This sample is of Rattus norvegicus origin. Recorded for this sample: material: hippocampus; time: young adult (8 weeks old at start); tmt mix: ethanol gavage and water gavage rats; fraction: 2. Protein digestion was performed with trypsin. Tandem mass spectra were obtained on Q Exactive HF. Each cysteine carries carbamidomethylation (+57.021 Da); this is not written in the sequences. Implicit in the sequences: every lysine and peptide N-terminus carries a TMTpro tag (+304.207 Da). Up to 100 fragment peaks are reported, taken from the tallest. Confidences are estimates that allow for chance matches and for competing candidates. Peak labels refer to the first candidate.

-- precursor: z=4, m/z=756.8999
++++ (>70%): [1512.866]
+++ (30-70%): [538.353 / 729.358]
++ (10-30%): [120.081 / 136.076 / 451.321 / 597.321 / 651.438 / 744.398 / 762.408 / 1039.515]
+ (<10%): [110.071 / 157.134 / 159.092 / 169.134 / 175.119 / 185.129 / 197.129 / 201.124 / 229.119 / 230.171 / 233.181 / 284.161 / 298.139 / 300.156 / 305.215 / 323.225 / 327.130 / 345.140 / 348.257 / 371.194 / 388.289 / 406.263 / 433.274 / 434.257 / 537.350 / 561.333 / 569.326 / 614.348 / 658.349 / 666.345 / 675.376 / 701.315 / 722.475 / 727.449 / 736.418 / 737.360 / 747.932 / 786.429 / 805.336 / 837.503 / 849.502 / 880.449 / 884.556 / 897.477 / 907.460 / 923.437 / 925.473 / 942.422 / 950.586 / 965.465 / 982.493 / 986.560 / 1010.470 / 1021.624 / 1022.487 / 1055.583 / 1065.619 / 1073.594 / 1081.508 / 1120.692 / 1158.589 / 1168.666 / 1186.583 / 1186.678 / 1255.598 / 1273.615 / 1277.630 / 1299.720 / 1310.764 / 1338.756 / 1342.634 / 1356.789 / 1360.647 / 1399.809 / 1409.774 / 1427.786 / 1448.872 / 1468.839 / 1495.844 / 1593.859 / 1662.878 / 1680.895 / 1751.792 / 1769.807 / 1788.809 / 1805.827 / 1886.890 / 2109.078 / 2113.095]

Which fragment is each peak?
451.321: y1
538.353: y2
651.438: y3
722.475: y4
837.503: y5
950.586: y6
1021.624: y7
1120.692: y8
433.274: b1
561.333: b2
675.376: b3
762.408: b4
925.473: b5
982.493: b6
1039.515: b7
1186.583: b8
1273.615: b9
1360.647: b10
1805.827: b14
658.349: b3-NH3
744.398: b4-H2O
907.460: b5-H2O
965.465: b6-NH3
1022.487: b7-NH3
1255.598: b9-H2O
1342.634: b10-H2O
1788.809: b14-NH3
1886.890: b15-H2O
897.477: a5
1158.589: a8
157.134: int. AL-CO
185.129: int. AL
201.124: int. TV
229.119: int. LD
300.156: int. ALD
327.130: int. TQD-H2O
345.140: int. TQD
371.194: int. ALDA
120.081: immonium F
136.076: immonium Y
305.215: intact tag

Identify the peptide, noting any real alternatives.
1) QQNSYGGFSSTQDTVVALDALSK	99%

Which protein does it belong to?
Alpha-1-inhibitor 3 (A1i3, P14046), residues 1244 to 1266; it is shared, with other genes numbering 1.